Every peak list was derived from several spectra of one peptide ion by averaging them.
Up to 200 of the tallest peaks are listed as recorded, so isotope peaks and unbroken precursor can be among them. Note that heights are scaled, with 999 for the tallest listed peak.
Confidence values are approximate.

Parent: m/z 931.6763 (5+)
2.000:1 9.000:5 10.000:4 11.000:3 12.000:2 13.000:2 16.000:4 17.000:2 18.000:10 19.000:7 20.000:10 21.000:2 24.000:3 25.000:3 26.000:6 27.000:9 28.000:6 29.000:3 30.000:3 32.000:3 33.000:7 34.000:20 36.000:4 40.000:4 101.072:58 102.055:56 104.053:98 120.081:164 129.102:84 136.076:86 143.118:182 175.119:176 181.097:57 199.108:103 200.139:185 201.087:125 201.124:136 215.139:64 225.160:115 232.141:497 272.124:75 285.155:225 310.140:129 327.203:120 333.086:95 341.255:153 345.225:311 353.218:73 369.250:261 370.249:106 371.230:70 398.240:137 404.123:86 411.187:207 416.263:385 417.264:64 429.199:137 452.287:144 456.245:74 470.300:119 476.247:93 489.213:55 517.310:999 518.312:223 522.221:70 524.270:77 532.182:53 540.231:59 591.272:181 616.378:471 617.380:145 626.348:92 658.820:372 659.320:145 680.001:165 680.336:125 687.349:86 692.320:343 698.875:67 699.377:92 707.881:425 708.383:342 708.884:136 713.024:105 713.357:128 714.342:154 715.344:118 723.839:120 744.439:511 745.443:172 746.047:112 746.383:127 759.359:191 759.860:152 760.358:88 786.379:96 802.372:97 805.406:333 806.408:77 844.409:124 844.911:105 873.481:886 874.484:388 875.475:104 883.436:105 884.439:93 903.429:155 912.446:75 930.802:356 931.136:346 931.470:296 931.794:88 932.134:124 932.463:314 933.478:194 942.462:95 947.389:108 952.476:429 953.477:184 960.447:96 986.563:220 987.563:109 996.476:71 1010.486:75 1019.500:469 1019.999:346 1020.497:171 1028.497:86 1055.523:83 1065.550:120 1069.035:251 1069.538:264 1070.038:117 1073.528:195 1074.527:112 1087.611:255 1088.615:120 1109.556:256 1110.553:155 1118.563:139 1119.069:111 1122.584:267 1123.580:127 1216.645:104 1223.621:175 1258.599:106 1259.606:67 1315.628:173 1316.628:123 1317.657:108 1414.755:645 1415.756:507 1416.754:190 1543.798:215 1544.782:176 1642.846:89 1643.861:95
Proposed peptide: VAVVTGC(cam)DTGLGQGMALGLAQAGC(cam)DIVGINIVEPTETIEQVTALGR (confidence 0.99)
Calculated mass: 4653.3452 Da; Share of listed intensity explained: 55%; Bonds covered: 22 of 45; Protein match: 2-dehydro-3-deoxy-D-gluconate 5-dehydrogenase (kduD, P37769); Position in protein: 12-57; Protein's organism: Escherichia coli; Stretches of unproven order: V1-V4, G6-C7, G12-Q13, M15-V32, P34-T35
Labelled peaks:
  101.07 immonium Q
  102.06 immonium E
  104.05 immonium M
  143.12 a2
  175.12 y1
  181.10 int PT-H2O
  199.11 int PT
  201.12 int VT
  215.14 int TI
  232.14 y2
  285.16 int GIN
  327.20 int NIV
  333.09 int GC(cam)D
  341.26 a4
  345.23 y3
  369.25 b4
  370.25 b4 isotope
  371.23 int AVVT
  398.24 int GINI
  404.12 int AGC(cam)D
  416.26 y4
  417.26 y4 isotope
  429.20 int PTET
  452.29 b5-H2O
  456.25 int NIVE
  470.30 b5
  517.31 y5
  518.31 y5 isotope
  616.38 y6
  617.38 y6 isotope
  687.35 b7
  698.88 y13-H2O²⁺
  699.38 y13-H2O²⁺ isotope
  707.88 y13²⁺
  708.38 y13²⁺ isotope
  708.88 y13²⁺ 2nd isotope
  744.44 y7
  745.44 y7 isotope
  802.37 b8
  873.48 y8
  874.48 y8 isotope
  875.48 y8 2nd isotope
  903.43 b9
  932.46 a10
  933.48 a10 isotope
  960.45 b10
  986.56 y9
  987.56 y9 isotope
  1055.52 b11-H2O
  1073.53 b11
  1074.53 b11 isotope
  1087.61 y10
  1088.62 y10 isotope
  1216.65 y11
  1258.60 b13
  1259.61 b13 isotope
  1315.63 b14
  1316.63 b14 isotope
  1414.76 y13
  1415.76 y13 isotope
  1416.75 y13 2nd isotope
  1543.80 y14
  1544.78 y14 isotope

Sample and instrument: Taxonomy: Escherichia coli. MS2 fragmentation method: HCD.